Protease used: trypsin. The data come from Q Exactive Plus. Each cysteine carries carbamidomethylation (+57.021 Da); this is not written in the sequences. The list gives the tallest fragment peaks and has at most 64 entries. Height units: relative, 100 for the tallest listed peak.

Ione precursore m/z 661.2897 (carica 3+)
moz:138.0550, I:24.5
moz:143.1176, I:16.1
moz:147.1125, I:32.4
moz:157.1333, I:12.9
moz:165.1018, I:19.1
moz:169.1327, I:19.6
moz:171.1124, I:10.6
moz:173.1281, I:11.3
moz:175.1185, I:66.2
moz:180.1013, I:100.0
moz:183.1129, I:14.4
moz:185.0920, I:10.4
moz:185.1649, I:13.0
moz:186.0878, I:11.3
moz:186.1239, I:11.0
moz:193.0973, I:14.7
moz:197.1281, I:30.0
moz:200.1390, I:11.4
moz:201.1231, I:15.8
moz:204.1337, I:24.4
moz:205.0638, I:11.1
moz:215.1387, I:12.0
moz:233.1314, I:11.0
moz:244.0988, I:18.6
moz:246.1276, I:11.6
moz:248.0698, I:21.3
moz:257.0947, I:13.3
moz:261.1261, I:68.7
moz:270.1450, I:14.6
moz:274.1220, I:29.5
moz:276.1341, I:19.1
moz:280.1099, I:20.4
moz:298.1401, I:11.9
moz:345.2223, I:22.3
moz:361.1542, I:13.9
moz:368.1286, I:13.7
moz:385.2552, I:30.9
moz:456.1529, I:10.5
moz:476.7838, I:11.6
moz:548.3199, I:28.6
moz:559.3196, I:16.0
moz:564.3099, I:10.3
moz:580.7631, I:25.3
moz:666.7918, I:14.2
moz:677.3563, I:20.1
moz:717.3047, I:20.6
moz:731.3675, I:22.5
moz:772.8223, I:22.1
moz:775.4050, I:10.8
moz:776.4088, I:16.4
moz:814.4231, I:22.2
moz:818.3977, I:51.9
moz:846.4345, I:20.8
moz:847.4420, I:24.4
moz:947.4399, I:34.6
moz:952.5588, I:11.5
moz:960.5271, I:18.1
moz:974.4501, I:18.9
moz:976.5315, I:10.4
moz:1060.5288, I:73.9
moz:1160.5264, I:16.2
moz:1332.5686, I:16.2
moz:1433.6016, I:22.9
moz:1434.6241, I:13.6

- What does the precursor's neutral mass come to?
  1980.847 Da, the result of (m/z minus 1.00728) times 3.

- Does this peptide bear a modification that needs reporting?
  No.

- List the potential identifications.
  ICFQTGDGECHEYPLR, probability 0.99

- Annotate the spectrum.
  [(175.1185, "y1"), (246.1276, "a2"), (274.1220, "b2"), (385.2552, "y3"), (548.3199, "y4"), (580.7631, "y9^2+"), (666.7918, "y11^2+"), (677.3563, "y5"), (717.3047, "y12^2+"), (772.8223, "y13-NH3^2+"), (814.4231, "y6"), (974.4501, "y7"), (1160.5264, "y9"), (1332.5686, "y11"), (1433.6016, "y12")]